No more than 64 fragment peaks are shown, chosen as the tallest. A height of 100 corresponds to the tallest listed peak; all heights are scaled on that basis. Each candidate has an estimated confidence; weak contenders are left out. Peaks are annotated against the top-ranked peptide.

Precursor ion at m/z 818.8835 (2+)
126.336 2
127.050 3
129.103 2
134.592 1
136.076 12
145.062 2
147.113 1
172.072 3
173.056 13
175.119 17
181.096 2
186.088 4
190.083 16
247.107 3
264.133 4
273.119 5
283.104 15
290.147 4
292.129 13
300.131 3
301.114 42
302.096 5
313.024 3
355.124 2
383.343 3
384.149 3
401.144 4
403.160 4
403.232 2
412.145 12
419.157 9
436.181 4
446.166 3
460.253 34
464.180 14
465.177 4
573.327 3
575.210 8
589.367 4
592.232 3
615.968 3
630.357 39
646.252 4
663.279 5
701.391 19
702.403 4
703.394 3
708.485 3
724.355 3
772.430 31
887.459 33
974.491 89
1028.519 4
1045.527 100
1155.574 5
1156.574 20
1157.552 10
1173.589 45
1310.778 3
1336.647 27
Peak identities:
175.12	y1 +R
290.15	y2 +D
403.23	y3 +L
460.25	y4 +G
630.36	y6 +GL
701.39	y7 +A
772.43	y8 +A
887.46	y9 +D
974.49	y10 +S
1045.53	y11 +A
1173.59	y12 +Q
1336.65	y13 +Y
173.06	b2 +N(+0.98)G
301.11	b3 +Q
464.18	b4 +Y
592.23	b5 +Q
663.28	b6 +A
1155.57	y12-H2O
1156.57	y12-NH3
724.36	y14-NH3++
283.10	b3-H2O
446.17	b4-H2O
575.21	b5-NH3
646.25	b6-NH3
145.06	a2
273.12	a3
436.18	a4
186.09	internal-GQ
264.13	internal-QY-CO
292.13	internal-QY
136.08	immonium Y
First choice: N(+0.98)GQYQASDAAGLGLDR, good, 90%; else NGQ(+0.98)YQASDAAGLGLDR, speculative, 5%
Positional isomers that this scan does not fully resolve.
PTMs: deamidation on N1
Elemental formula: C67H105N21O27
Monoisotopic mass: 1635.7489 Da
Intensity explained: 84%
From protein: Chondroitin sulfate N-acetylgalactosaminyltransferase 1 (CSGALNACT1, Q8TDX6)
Location: 95-110

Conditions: The sample derives from Homo sapiens. The digesting enzyme was trypsin. The data were collected using HCD fragmentation.